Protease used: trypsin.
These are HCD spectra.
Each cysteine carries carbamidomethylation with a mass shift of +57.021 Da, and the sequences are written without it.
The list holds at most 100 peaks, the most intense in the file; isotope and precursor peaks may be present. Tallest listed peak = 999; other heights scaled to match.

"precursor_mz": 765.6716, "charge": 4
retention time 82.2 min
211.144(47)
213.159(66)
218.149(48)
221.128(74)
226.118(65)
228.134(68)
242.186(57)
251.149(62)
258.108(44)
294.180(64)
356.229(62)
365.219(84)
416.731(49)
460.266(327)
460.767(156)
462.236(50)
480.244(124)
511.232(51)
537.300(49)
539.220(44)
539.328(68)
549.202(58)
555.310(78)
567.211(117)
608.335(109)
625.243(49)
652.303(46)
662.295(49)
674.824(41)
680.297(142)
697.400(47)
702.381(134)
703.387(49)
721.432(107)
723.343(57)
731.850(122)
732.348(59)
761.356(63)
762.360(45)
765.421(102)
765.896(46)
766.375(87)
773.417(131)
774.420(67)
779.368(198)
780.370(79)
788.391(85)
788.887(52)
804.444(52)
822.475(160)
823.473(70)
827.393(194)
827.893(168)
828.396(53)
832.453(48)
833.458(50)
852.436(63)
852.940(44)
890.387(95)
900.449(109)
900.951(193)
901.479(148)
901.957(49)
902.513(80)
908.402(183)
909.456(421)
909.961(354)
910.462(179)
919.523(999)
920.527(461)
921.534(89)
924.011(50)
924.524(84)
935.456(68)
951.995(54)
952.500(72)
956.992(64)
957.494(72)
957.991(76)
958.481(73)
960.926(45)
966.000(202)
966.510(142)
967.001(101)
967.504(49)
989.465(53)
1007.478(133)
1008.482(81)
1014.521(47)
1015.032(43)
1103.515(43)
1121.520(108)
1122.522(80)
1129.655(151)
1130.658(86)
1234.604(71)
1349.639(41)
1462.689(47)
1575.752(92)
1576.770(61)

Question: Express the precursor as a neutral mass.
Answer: By the relation M = (m/z − 1.00728) × 4, M is 3058.657 Da.

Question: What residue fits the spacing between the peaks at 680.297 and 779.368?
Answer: The separation is 99.071, consistent with valine (V) at residue mass 99.068.

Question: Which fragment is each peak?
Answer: y8 at 919.523 | y8 M+1 at 920.527 | b16++ at 909.456 | b16++ M+1 at 909.961 | y8++ at 460.266 | b17++ at 966.000 | b7 at 779.368 | b16-NH3++ at 900.951 | b8 at 908.402 | b16++ M+2 at 910.462 | y7 at 822.475 | y8++ M+1 at 460.767 | y10 at 1129.655 | b6 at 680.297 | b17++ M+1 at 966.510 | internal-PTLKDF at 702.381 | b9 at 1007.478 | y4 at 480.244 | b13++ at 731.850 | b5 at 567.211 | b16-H2O++ at 900.449 | y5 at 608.335 | b10 at 1121.520 | y6 at 721.432 | b8-H2O at 890.387 | y8 M+2 at 921.534 | y10 M+1 at 1130.658 | b14++ at 788.391 | y3 at 365.219 | b9 M+1 at 1008.482 | b10 M+1 at 1122.522 | b7 M+1 at 780.370 | internal-PTLKD at 555.310 | b17-H2O++ M+2 at 957.991 | b17-H2O++ M+1 at 957.494 | b11 at 1234.604 | y7 M+1 at 823.473 | internal-NL at 228.134 | internal-LV at 213.159 | b17-H2O++ at 956.992 | b7-H2O at 761.356 | b15++ at 852.436 | internal-NIK at 356.229 | internal-HL at 251.149 | b13++ M+1 at 732.348 | b5-H2O at 549.202 | b13-NH3++ at 723.343 | internal-IK at 242.186 | b9-H2O at 989.465 | b14++ M+1 at 788.887 | y4-H2O at 462.236 | internal-PTLKDF M+1 at 703.387 | b6-H2O at 662.295 | y2 at 218.149 | b18++ at 1014.521 | internal-IP at 211.144 | b13 at 1462.689 | a6 at 652.303 | b7-H2O M+1 at 762.360 | b15++ M+1 at 852.940 | a5 at 539.220 | b10-H2O at 1103.515 | b12++ at 674.824

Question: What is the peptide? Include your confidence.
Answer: ENDAHLVEVNLNNIKNIPIPTLKDFAK 99%

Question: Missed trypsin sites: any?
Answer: After K15 and K23; 2 in total.